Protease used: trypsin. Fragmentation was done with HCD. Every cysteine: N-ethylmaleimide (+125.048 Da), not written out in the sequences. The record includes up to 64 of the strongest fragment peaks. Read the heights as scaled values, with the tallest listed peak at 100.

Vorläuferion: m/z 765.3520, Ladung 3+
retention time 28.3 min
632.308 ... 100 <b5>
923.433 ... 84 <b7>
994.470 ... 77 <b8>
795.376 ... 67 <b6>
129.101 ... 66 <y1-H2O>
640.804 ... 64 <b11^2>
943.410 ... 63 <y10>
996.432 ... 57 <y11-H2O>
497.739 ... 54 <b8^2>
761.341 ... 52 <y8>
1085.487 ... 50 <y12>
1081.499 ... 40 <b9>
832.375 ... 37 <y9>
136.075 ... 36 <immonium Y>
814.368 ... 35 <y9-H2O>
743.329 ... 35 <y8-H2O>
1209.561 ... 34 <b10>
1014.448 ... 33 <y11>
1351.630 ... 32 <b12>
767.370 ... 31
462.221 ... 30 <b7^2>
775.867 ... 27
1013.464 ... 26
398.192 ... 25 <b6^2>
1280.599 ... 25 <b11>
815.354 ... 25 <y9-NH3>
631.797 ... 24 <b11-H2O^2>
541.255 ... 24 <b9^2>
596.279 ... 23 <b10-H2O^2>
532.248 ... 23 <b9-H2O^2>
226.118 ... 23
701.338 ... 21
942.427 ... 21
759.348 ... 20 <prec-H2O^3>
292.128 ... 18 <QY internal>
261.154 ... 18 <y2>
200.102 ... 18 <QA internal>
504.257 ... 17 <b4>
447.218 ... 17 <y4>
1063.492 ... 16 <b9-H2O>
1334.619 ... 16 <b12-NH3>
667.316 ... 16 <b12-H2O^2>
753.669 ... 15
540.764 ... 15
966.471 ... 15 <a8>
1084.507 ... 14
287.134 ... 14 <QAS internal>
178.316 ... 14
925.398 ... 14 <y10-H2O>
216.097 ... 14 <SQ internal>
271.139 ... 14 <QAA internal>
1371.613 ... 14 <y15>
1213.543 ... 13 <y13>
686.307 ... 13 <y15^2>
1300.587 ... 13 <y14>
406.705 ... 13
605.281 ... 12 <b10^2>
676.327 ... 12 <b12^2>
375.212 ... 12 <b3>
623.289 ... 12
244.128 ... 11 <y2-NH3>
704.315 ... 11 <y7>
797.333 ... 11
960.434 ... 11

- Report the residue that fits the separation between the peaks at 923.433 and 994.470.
  A residue mass of 71.037, that of alanine (A), matches the observed gap of 71.037.

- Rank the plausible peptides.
  RFAEQYQASQAAQ[Ammonia-loss]AGGAEGENK [85%]